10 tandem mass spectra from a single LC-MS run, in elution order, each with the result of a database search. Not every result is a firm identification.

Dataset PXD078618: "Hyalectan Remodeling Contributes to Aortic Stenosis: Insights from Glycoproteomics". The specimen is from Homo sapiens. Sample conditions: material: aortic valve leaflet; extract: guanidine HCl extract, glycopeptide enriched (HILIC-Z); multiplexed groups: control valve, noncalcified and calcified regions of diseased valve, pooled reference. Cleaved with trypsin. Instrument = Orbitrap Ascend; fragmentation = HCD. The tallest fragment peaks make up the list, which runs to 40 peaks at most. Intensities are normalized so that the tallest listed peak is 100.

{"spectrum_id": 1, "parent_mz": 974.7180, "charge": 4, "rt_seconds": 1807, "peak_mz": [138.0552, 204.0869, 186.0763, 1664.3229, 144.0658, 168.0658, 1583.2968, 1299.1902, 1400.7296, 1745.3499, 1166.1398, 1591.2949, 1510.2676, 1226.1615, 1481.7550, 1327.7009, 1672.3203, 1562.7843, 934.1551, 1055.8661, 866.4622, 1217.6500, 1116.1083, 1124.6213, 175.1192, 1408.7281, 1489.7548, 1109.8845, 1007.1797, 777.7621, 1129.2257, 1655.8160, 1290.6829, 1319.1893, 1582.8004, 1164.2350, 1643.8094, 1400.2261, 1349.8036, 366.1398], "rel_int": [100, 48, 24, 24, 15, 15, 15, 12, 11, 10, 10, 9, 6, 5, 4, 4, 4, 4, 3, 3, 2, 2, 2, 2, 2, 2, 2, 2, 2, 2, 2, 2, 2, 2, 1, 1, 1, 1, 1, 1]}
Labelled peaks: no ion series assigned
Match: no confident match

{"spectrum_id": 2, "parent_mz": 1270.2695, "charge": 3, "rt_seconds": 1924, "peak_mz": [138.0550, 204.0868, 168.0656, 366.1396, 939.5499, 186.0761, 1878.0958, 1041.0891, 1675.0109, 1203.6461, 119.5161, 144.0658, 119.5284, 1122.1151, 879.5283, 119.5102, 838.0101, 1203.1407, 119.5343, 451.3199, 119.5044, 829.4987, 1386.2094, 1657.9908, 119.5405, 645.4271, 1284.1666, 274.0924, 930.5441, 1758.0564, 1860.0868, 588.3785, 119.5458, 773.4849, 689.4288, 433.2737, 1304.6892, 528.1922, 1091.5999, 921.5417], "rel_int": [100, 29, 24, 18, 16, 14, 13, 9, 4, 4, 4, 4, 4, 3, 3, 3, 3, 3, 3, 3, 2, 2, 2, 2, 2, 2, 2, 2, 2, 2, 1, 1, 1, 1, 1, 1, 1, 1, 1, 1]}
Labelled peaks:
  138.0550 HexNAc fragment
  144.0658 HexNAc fragment
  168.0656 HexNAc-2H2O
  186.0761 HexNAc-H2O
  204.0868 HexNAc
  366.1396 HexHexNAc
  433.2737 b1
  451.3199 y1
  528.1922 Hex2HexNAc
  588.3785 y2
  645.4271 b3
  689.4288 y3
  773.4849 b4
  838.0101 Y0(2+)
  939.5499 Y1(2+)
  1041.0891 Y2(2+)
  1122.1151 Y3(2+)
  1203.1407 Y4(2+)
  1203.6461 Y4(2+) isotope
  1284.1666 Y5(2+)
  1675.0109 Y0
  1878.0958 Y1
Match: [+304.2071]-QVIQNVTHK[+304.2071] plus an N-glycan near 2134 Da; its composition is open (90%)

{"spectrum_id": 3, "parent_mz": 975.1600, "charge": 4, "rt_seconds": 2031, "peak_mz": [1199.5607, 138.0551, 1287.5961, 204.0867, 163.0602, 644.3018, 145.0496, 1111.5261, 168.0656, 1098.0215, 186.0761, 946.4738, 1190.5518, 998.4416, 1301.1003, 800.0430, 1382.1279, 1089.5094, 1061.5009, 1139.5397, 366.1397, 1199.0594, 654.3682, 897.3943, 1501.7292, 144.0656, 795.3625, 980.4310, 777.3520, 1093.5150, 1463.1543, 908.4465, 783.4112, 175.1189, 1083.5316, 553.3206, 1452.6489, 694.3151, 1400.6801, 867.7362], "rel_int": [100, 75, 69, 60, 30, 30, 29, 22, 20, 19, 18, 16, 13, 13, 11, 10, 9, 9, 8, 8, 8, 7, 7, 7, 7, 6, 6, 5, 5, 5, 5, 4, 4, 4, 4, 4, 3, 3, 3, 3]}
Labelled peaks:
  138.0551 HexNAc fragment
  144.0656 HexNAc fragment
  168.0656 HexNAc-2H2O
  175.1189 y1
  186.0761 HexNAc-H2O
  204.0867 HexNAc
  366.1397 HexHexNAc
  553.3206 y4
  644.3018 y10(2+)
  654.3682 y5
  694.3151 b3
  777.3520 b4-H2O
  783.4112 y6
  795.3625 b4
  800.0430 Y1(3+)
  867.7362 Y2(3+)
  908.4465 b5
  946.4738 y7
  1061.5009 y8
  1098.0215 Y0(2+)
  1190.5518 y9
  1199.5607 Y1(2+)
  1287.5961 y10
  1301.1003 Y2(2+)
  1382.1279 Y3(2+)
  1400.6801 y11
  1463.1543 Y4(2+)
  1501.7292 y12
Match: [+304.2071]-C[+57.0215]N[+1702.5813]DTIPEDYETHQLR (90%)
Chemical formula: C150[13C]7H250N26[15N]2O83S | Theoretical neutral mass: 3896.6099 Da | Protein match: Cartilage oligomeric matrix protein (COMP, P49747) | Order not shown by the fragments: C1-D3, H12-L14

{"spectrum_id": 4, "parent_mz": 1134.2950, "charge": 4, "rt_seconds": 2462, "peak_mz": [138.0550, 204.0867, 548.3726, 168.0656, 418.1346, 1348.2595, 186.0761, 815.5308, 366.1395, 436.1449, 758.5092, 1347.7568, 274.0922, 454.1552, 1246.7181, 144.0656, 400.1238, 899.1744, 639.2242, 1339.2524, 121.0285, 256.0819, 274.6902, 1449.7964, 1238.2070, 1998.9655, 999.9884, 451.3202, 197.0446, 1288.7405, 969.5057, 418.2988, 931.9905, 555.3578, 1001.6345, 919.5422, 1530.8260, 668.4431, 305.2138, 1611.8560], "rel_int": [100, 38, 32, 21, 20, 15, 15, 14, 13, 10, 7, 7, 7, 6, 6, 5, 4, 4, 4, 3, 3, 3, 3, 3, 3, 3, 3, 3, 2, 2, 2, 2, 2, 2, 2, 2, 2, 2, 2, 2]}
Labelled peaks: no ion series assigned
Match: no confident match

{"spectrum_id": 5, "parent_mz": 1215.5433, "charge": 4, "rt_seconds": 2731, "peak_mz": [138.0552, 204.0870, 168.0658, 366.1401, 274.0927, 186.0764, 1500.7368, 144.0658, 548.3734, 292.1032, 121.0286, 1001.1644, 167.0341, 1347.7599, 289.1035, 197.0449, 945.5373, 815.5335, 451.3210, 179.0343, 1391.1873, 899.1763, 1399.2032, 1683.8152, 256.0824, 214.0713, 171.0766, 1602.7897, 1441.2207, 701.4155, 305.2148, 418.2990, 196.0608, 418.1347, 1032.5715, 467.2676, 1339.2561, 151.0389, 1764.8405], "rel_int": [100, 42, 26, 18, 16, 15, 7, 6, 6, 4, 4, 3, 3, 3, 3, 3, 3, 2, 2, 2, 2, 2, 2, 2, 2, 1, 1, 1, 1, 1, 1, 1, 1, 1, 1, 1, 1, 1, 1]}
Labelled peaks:
  138.0552 HexNAc fragment
  144.0658 HexNAc fragment
  168.0658 HexNAc-2H2O
  186.0764 HexNAc-H2O
  204.0870 HexNAc
  305.2148 tag ion
  366.1401 HexHexNAc
  418.2990 b1
  451.3210 y1
  701.4155 y3
  1032.5715 y6
  1399.2032 Y0(2+)
  1500.7368 Y1(2+)
Match: [+304.2071]-LRNPC[+57.0215]TSEQNC[+57.0215]TSPFSYK[+304.2071], glycosylated (about 2061 Da of glycan, composition uncertain), taking the precursor as the M+1 isotope peak (90%)

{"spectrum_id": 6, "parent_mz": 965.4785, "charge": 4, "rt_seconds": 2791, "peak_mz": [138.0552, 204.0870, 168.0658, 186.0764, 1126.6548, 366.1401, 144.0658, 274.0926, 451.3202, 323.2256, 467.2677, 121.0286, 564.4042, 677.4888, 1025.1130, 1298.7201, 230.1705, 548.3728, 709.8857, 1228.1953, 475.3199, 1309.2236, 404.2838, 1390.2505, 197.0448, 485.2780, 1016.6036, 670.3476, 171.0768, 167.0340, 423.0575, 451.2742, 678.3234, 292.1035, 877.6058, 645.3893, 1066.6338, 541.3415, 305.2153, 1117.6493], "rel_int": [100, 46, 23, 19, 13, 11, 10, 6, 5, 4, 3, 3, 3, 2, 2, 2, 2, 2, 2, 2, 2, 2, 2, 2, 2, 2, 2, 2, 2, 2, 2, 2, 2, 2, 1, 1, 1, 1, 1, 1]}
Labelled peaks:
  138.0552 HexNAc fragment
  144.0658 HexNAc fragment
  168.0658 HexNAc-2H2O
  186.0764 HexNAc-H2O
  204.0870 HexNAc
  305.2153 tag ion
  366.1401 HexHexNAc
  404.2838 b1
  451.3202 y1
  541.3415 b2
  564.4042 y2
  677.4888 y3
  877.6058 y5
  1025.1130 Y0(2+)
  1126.6548 Y1(2+)
  1228.1953 Y2(2+)
  1309.2236 Y3(2+)
  1390.2505 Y4(2+)
Match: [+304.2071]-VHINTTSDSILLK[+304.2071] with an N-glycan of about 1810 Da, composition not settled (90%)

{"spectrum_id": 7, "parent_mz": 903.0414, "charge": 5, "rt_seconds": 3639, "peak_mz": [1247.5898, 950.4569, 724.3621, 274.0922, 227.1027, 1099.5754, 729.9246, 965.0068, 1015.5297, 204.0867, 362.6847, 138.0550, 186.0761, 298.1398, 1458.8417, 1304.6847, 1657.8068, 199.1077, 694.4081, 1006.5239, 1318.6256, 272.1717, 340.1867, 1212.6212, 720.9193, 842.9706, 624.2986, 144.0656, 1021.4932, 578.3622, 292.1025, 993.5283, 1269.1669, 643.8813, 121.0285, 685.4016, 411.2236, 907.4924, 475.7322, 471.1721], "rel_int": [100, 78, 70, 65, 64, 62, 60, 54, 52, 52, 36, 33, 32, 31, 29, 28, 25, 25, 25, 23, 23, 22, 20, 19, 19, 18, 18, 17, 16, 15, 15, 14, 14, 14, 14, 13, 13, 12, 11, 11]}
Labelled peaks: no ion series assigned
Match: unidentified

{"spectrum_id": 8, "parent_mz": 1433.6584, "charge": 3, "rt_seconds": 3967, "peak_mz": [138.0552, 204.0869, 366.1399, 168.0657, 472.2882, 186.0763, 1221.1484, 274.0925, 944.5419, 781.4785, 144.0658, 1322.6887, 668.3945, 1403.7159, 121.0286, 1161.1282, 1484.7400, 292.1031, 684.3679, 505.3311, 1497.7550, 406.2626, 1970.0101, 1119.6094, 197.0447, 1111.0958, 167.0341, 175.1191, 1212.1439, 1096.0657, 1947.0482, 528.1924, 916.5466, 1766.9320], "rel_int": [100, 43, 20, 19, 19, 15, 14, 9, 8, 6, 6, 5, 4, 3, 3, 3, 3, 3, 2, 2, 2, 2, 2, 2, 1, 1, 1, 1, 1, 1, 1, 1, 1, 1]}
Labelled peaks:
  138.0552 HexNAc fragment
  144.0658 HexNAc fragment
  168.0657 HexNAc-2H2O
  175.1191 y1
  186.0763 HexNAc-H2O
  204.0869 HexNAc
  366.1399 HexHexNAc
  406.2626 b1
  472.2882 y4
  505.3311 b2
  528.1924 Hex2HexNAc
  668.3945 b3
  684.3679 y6
  781.4785 b4
  916.5466 a5
  944.5419 b5
  1119.6094 Y0(2+)
  1221.1484 Y1(2+)
  1322.6887 Y2(2+)
  1403.7159 Y3(2+)
  1484.7400 Y4(2+)
  1766.9320 b13
Match: [+304.2071]-TVYLYPNQTGLPDPLSR with an N-glycan of about 2061 Da, composition not settled (90%)

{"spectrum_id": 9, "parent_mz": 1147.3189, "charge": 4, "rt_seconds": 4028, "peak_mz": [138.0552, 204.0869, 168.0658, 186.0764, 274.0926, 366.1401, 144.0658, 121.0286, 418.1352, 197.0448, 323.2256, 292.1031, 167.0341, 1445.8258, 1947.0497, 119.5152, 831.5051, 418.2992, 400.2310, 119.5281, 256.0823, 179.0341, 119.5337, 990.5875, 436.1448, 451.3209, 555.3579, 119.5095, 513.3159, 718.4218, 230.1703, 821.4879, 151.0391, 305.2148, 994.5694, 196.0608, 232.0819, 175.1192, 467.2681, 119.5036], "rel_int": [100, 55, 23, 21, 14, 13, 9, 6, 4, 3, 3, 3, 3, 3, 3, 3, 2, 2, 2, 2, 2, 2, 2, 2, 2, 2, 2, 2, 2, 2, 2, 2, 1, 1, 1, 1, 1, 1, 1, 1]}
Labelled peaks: no ion series assigned
Match: no reliable match

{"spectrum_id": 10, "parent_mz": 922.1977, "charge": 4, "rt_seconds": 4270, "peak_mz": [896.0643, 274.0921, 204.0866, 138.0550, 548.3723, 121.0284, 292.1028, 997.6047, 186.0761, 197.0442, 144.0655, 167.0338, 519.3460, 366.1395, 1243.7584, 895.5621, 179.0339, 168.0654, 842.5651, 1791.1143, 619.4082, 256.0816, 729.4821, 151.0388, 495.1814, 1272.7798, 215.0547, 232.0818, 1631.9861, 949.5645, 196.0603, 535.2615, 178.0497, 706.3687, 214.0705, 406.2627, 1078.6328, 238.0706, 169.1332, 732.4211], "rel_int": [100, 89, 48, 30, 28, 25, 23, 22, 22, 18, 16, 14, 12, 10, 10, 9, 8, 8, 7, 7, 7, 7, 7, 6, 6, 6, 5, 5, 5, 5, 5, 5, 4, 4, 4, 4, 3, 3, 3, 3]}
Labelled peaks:
  138.0550 HexNAc fragment
  144.0655 HexNAc fragment
  168.0654 HexNAc-2H2O
  186.0761 HexNAc-H2O
  204.0866 HexNAc
  274.0921 NeuAc-H2O
  292.1028 NeuAc
  366.1395 HexHexNAc
  406.2627 b1
  519.3460 b2
  548.3723 y2
  619.4082 y3
  729.4821 b4
  842.5651 b5
  896.0643 Y0(2+)
  949.5645 y6
  997.6047 Y1(2+)
  1243.7584 b9
  1272.7798 y9
  1791.1143 Y0
Match: [+304.2071]-TLPILTTQAPK[+304.2071] + O-linked sugar of composition HexNAc2Hex2NeuAc4 (+1894.646 Da) (site open) (90%)